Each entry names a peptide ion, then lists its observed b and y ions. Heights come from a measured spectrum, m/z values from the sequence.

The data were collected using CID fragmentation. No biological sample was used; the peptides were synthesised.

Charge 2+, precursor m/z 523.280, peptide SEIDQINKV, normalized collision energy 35
217.08 451 b2
246.18 206 y2
330.17 282 b3
360.22 266 y3
415.24 273 y7²⁺
445.19 103 b4
464.74 999 b8²⁺
473.31 158 y4
573.25 241 b5
601.37 83 y5
686.34 333 b6
716.39 666 y6
800.38 442 b7
829.48 680 y7
928.47 305 b8
958.52 3 y8

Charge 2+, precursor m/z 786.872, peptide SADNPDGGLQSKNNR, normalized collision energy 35
274.10 15 b3
289.16 29 y2
388.15 66 b4
403.20 123 y3
430.24 4 y7²⁺
458.75 6 y8²⁺
485.20 14 b5
487.26 178 y9²⁺
531.30 58 y4
544.78 53 y10²⁺
585.77 7 b12²⁺
593.30 536 y11²⁺
600.23 180 b6
618.33 215 y5
650.32 999 y12²⁺
657.25 16 b7
699.82 69 b14²⁺
707.84 247 y13²⁺
714.27 23 b8
743.36 41 y14²⁺
746.39 174 y6
827.35 39 b9
859.47 60 y7
916.50 82 y8
955.41 54 b10
973.52 716 y9
1042.44 20 b11
1088.54 91 y10
1170.54 36 b12
1185.60 311 y11
1284.58 12 b13
1299.64 10 y12
1398.62 33 b14
1414.67 9 y13

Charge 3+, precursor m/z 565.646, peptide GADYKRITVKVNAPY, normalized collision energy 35
182.08 77 y1
244.09 35 b3
268.13 13 b5²⁺
279.13 623 y2
346.18 22 b6²⁺
346.19 22 y6²⁺
350.17 64 y3
407.16 18 b4
446.25 18 y8²⁺
453.25 33 b8²⁺
464.21 19 y4
535.25 26 b5
566.83 7 b10²⁺
580.84 29 y10²⁺
616.36 63 b11²⁺
644.89 169 y11²⁺
673.38 205 b12²⁺
691.35 103 b6
691.38 103 y6
708.90 999 b13²⁺
726.42 227 y12²⁺
757.43 227 b14²⁺
783.94 279 y13²⁺
790.45 52 y7
804.44 35 b7
819.45 28 y14²⁺
891.49 17 y8
905.48 14 b8
1004.55 61 b9
1004.58 61 y9
1132.65 4 b10
1160.68 1 y10
1288.77 11 y11

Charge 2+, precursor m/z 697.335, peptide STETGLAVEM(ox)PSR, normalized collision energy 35
262.15 36 y2
318.13 48 b3
359.20 354 y3
367.68 35 y6²⁺
403.20 30 y7²⁺
419.18 80 b4
476.20 62 b5
488.25 94 y9²⁺
506.24 433 y4
538.77 97 y10²⁺
589.28 342 b6
603.30 235 y11²⁺
635.28 999 y5
653.82 358 y12²⁺
660.32 454 b7
734.35 741 y6
759.39 303 b8
805.39 805 y7
888.43 234 b9
918.47 152 y8
975.49 146 y9
1035.47 311 b10
1076.54 124 y10
1132.52 43 b11
1219.55 137 b12
1306.63 19 y12

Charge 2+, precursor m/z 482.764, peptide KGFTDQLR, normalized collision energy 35
175.12 47 y1
186.12 22 b2
266.15 1 y4²⁺
275.14 1 b5²⁺
288.20 31 y2
333.19 23 b3
339.17 3 b6²⁺
390.21 13 y6²⁺
416.26 395 y3
418.72 2 y7²⁺
434.24 14 b4
531.29 149 y4
549.27 204 b5
632.34 232 y5
677.33 17 b6
779.40 229 y6
790.41 54 b7
836.43 999 y7

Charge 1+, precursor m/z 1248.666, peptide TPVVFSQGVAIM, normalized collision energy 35
397.24 6 b4
490.27 2 y5
544.31 75 b5
618.33 32 y6
631.34 77 b6
705.36 36 y7
759.40 40 b7
816.43 34 b8
852.43 88 y8
915.49 332 b9
951.50 71 y9
986.53 999 b10
1050.57 17 y10
1099.61 673 b11
1147.62 11 y11

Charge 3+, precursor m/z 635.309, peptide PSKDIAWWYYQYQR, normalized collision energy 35
185.09 6 b2
271.15 5 b5²⁺
297.65 10 y4²⁺
303.18 75 y2
306.67 6 b6²⁺
313.19 29 b3
379.19 121 y5²⁺
399.71 88 b7²⁺
428.21 39 b4
460.72 214 y6²⁺
466.24 388 y3
492.75 194 b8²⁺
541.30 74 b5
553.76 210 y7²⁺
574.28 230 b9²⁺
594.30 494 y4
612.34 179 b6
646.80 88 y8²⁺
655.81 114 b10²⁺
682.31 32 y9²⁺
719.84 164 b11²⁺
738.86 17 y10²⁺
757.36 999 y5
796.37 4 y11²⁺
798.41 399 b7
801.37 74 b12²⁺
860.42 42 y12²⁺
865.40 121 b13²⁺
920.43 649 y6
984.49 197 b8
1106.51 120 y7
1147.56 90 b9
1292.58 8 y8
1310.62 14 b10
1363.62 1 y9
1438.68 1 b11
1601.74 1 b12

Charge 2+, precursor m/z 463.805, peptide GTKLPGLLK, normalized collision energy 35
147.11 104 y1
159.08 23 b2
249.16 14 b5²⁺
260.20 80 y2
264.18 15 y5²⁺
287.17 76 b3
334.21 10 b7²⁺
373.28 54 y3
384.77 635 y7²⁺
390.75 46 b8²⁺
400.26 500 b4
430.30 65 y4
435.29 301 y8²⁺
497.31 39 b5
527.36 999 y5
554.33 55 b6
640.44 610 y6
667.41 124 b7
768.53 129 y7
780.50 240 b8
869.58 5 y8

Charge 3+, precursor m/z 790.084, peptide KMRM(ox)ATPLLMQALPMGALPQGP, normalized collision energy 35
301.15 7 y3
368.19 18 b6²⁺
398.20 165 y4
416.24 24 b3
473.25 12 b8²⁺
511.29 29 y5
529.80 44 b9²⁺
582.32 13 y6
595.32 52 b10²⁺
634.32 18 b5
639.35 32 y7
659.35 93 b11²⁺
694.86 89 b12²⁺
735.36 25 b6
751.41 590 b13²⁺
770.39 46 y8
865.45 33 b15²⁺
867.44 120 y9
929.48 88 b17²⁺
945.50 5 b8
980.52 28 y10
986.02 999 b18²⁺
1034.55 12 b19²⁺
1051.56 7 y11
1098.58 285 b20²⁺
1127.09 242 b21²⁺
1179.62 23 y12
1310.66 5 y13
1423.74 10 y14

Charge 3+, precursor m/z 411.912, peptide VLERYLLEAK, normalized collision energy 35
147.11 12 y1
213.16 254 b2
218.15 199 y2
230.64 21 y4²⁺
249.66 6 b4²⁺
287.18 15 y5²⁺
342.20 8 b3
347.19 2 y3
368.72 4 y6²⁺
387.73 78 b6²⁺
444.27 45 b7²⁺
446.77 64 y7²⁺
460.28 270 y4
498.30 13 b4
508.79 1 b8²⁺
511.29 999 y8²⁺
544.31 6 b9²⁺
573.36 38 y5
661.37 44 b5
736.42 7 y6
774.45 43 b6
887.53 14 b7
892.53 1 y7
1016.58 1 b8

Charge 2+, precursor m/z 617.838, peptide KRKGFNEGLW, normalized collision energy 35
205.10 122 y1
285.20 30 b2
309.20 7 b5²⁺
318.18 41 y2
366.22 19 b6²⁺
375.20 23 y3
413.30 330 b3
459.25 47 b8²⁺
470.32 86 b4
475.74 40 y8²⁺
504.25 51 y4
515.79 999 b9²⁺
553.79 67 y9²⁺
731.43 51 b6
765.36 30 y6
822.38 1 y7
860.47 98 b7
917.50 58 b8
950.47 56 y8
1030.58 145 b9
1106.57 28 y9

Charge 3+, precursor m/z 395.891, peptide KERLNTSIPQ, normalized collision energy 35
147.08 69 y1
244.13 374 y2
258.14 3 b2
264.17 1 b4²⁺
321.19 2 b5²⁺
357.21 6 y3
371.71 11 b6²⁺
414.25 3 b3
415.23 12 b7²⁺
444.25 1 y4
464.76 7 y8²⁺
471.77 999 b8²⁺
520.30 236 b9²⁺
527.33 3 b4
529.29 39 y9²⁺
545.29 2 y5
641.37 1 b5
659.34 1 y6
742.42 1 b6
829.45 1 b7
942.54 1 b8